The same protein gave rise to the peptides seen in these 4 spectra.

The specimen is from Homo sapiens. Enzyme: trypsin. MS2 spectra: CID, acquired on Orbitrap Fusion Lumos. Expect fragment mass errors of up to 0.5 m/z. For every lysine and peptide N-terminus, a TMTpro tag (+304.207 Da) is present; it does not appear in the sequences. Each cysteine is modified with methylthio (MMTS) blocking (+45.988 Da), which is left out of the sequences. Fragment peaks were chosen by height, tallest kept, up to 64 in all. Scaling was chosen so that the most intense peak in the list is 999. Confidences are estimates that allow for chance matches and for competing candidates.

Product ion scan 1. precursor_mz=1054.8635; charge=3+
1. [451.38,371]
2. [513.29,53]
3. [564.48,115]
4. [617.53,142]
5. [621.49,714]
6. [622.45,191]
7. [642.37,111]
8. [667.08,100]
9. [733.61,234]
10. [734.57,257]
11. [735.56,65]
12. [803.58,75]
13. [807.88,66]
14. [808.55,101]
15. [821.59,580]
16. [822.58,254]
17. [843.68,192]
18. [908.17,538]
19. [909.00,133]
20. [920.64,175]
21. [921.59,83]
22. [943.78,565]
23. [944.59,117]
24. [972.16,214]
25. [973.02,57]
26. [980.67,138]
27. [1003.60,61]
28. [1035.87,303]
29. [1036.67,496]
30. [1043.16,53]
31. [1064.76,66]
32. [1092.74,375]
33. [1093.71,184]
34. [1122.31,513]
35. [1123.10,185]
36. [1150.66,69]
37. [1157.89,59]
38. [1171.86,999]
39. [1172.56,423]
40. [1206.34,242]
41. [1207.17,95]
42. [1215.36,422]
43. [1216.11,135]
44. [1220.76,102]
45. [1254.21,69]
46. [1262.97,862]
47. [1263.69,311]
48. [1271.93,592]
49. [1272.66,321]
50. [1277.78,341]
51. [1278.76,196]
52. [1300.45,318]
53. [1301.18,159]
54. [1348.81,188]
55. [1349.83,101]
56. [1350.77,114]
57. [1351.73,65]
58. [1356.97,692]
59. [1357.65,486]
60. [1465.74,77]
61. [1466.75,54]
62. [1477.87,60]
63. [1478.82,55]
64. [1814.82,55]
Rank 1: AHEPTYFTVDCAEAGQGDVSIGIK
Confidence in the match: firm
Competing matches: none
Matched peaks: 451.38 -> y1 | 513.29 -> b2 | 564.48 -> y2 | 617.53 -> b8-H2O 2+ | 621.49 -> y3 | 622.45 -> y3 M+1 | 642.37 -> b3 | 667.08 -> b9-H2O 2+ | 733.61 -> b10 2+ | 734.57 -> y4 | 735.56 -> y4 M+1 | 803.58 -> y5-H2O | 807.88 -> b11 2+ | 821.59 -> y5 | 822.58 -> y5 M+1 | 843.68 -> b12 2+ | 908.17 -> b13 2+ | 920.64 -> y6 | 921.59 -> y6 M+1 | 943.78 -> b14 2+ | 972.16 -> b15 2+ | 1003.60 -> b6 | 1035.87 -> b16 2+ or y7 | 1064.76 -> b17 2+ | 1092.74 -> y8 | 1093.71 -> y8 M+1 | 1122.31 -> b18 2+ | 1150.66 -> b7 | 1171.86 -> b19 2+ | 1206.34 -> b20-H2O 2+ | 1215.36 -> b20 2+ | 1220.76 -> y9 | 1271.93 -> b21 2+ | 1277.78 -> y10 | 1278.76 -> y10 M+1 | 1300.45 -> b22 2+ | 1348.81 -> y11 | 1349.83 -> y11 M+1 | 1350.77 -> b9 | 1351.73 -> b9 M+1 | 1356.97 -> b23 2+ | 1465.74 -> b10 | 1466.75 -> b10 M+1 | 1477.87 -> y12 | 1478.82 -> y12 M+1 | 1814.82 -> b13

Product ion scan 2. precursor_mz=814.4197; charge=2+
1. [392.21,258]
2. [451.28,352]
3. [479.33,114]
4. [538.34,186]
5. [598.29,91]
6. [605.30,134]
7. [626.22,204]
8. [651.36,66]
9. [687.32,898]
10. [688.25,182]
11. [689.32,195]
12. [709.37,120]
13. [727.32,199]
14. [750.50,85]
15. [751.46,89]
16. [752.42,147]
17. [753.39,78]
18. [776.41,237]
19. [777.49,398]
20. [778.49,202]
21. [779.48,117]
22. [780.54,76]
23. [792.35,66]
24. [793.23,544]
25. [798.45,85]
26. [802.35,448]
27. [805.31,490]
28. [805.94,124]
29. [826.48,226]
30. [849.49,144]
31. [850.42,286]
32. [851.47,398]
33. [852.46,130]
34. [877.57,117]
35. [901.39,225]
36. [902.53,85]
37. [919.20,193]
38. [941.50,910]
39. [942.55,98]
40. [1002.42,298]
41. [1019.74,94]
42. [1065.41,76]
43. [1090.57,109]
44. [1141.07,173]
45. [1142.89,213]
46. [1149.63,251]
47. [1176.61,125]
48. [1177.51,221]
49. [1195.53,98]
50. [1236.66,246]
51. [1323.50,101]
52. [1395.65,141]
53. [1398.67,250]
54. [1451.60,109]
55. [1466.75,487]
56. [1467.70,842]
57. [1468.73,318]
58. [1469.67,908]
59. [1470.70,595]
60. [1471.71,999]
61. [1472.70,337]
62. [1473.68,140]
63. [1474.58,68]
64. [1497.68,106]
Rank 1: SSFTVDCSK
Confidence in the match: firm
Competing matches: none
Matched peaks: 392.21 -> b1 | 451.28 -> y1 or a2 | 479.33 -> b2 | 538.34 -> y2 | 598.29 -> a3 | 626.22 -> b3 | 687.32 -> y3 | 688.25 -> y3 M+1 | 709.37 -> b4-H2O | 727.32 -> b4 | 798.45 -> a5 | 802.35 -> y4 | 805.31 -> precursor-H2O 2+ | 826.48 -> b5 | 901.39 -> y5 | 902.53 -> y5 M+1 | 941.50 -> b6 | 942.55 -> b6 M+1 | 1002.42 -> y6 | 1090.57 -> b7 | 1149.63 -> y7 | 1177.51 -> b8 | 1236.66 -> y8

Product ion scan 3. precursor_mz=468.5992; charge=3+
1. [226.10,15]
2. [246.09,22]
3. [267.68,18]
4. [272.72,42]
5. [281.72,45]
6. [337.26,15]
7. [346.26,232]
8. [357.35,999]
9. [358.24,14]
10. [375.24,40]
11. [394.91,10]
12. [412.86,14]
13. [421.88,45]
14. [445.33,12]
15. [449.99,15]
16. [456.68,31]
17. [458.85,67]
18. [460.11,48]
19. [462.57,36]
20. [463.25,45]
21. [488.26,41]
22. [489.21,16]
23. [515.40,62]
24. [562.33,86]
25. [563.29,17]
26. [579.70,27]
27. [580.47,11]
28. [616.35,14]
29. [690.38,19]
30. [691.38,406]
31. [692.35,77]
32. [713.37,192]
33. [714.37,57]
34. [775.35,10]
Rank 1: GTVEPQLEAR
Confidence in the match: firm
Competing matches: none
Matched peaks: 246.09 -> y2 | 346.26 -> b4 2+ | 357.35 -> y6 2+ | 375.24 -> y3 | 421.88 -> y7 2+ | 458.85 -> b6 2+ | 463.25 -> b2 | 488.26 -> y4 | 489.21 -> y4 M+1 | 515.40 -> b7 2+ | 562.33 -> b3 | 563.29 -> b3 M+1 | 579.70 -> b8 2+ | 616.35 -> y5 | 691.38 -> b4 | 692.35 -> b4 M+1 | 713.37 -> y6 | 714.37 -> y6 M+1

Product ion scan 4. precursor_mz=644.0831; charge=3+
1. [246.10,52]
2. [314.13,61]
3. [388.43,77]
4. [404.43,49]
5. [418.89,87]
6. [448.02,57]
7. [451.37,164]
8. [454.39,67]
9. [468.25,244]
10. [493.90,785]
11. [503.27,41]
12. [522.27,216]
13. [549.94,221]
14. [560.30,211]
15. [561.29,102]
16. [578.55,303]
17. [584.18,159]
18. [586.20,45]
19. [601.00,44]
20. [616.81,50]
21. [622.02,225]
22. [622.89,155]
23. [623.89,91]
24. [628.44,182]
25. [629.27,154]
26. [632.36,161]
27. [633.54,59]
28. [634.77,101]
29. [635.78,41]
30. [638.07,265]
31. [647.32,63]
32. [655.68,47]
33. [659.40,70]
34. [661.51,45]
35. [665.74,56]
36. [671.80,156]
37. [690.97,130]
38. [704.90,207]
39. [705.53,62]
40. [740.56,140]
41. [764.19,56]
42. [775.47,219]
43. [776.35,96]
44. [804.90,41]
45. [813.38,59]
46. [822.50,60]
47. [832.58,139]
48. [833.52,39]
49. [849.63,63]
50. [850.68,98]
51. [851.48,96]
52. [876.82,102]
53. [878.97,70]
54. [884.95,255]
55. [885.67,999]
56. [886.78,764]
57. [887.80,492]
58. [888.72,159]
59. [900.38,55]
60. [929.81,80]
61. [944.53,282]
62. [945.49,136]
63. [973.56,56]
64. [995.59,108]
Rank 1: VKVYGPGVAK
Confidence in the match: firm
Competing matches: none
Matched peaks: 388.43 -> y5 2+ | 404.43 -> b1 | 418.89 -> b2 2+ | 451.37 -> y1 | 468.25 -> b3 2+ | 522.27 -> y2 | 549.94 -> b4 2+ | 578.55 -> b5 2+ | 655.68 -> b7 2+ | 661.51 -> y4-NH3 | 704.90 -> b8 2+ | 740.56 -> b9 2+ | 764.19 -> y9 2+ | 775.47 -> y5 | 776.35 -> y5 M+1 | 832.58 -> y6 | 833.52 -> y6 M+1 | 995.59 -> y7

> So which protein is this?
Filamin-A (FLNA, P21333).